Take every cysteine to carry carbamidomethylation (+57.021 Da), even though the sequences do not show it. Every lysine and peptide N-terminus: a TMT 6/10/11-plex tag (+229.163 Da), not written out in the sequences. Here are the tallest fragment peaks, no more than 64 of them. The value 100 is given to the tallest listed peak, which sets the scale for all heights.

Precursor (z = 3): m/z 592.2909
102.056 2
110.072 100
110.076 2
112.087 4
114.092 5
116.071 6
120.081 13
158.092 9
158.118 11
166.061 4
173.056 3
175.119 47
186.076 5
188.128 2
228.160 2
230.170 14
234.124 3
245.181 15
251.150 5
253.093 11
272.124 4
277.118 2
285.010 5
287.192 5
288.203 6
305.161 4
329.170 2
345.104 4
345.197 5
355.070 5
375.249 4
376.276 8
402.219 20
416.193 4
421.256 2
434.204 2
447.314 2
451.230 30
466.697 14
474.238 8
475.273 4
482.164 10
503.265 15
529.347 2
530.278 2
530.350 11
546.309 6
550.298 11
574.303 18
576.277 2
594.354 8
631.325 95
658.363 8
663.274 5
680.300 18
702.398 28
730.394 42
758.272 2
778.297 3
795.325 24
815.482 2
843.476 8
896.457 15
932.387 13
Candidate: GDTAGVIHDNDFER
How sure: 0.99
PTMs: only the fixed ones
Formula: C72[13C]4H116N21[15N]O27
Error: +1.3 ppm
Cleavages seen: 11 of 13
Protein match: Protein phosphatase 1 regulatory subunit 3A (Ppp1r3a, Q99MR9)
Position in protein: 767-780
Organism: Mus musculus
Peptide ends: one end was not made by the enzyme
Residues the ladder does not order: N10-D11, F12-E13
Identified fragments: y1 175.119, y3 451.230, y5 680.300, y6 795.325, y7 932.387, y7^2+ 466.697, b1 287.192, b2 402.219, b3 503.265, b4 574.303, b5 631.325, b6 730.394, b7 843.476, y1-17 158.092, y3-17 434.204, y5-17 663.274, y6-17 778.297, a3 475.273, a4 546.309, a6 702.398, a7 815.482, internal-IH 251.150, internal-HD 253.093, internal-FE 277.118, internal-DND 345.104, internal-HDND 482.164, imm(E) 102.056, imm(H) 110.072, imm(R-17) 112.087, imm(F) 120.081, tag ion 230.170

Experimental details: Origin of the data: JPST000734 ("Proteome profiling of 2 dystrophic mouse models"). Sample from Mus musculus. Proteins were cut into peptides with trypsin. The mass spectrometer used was Q Exactive, with HCD as the fragmentation method.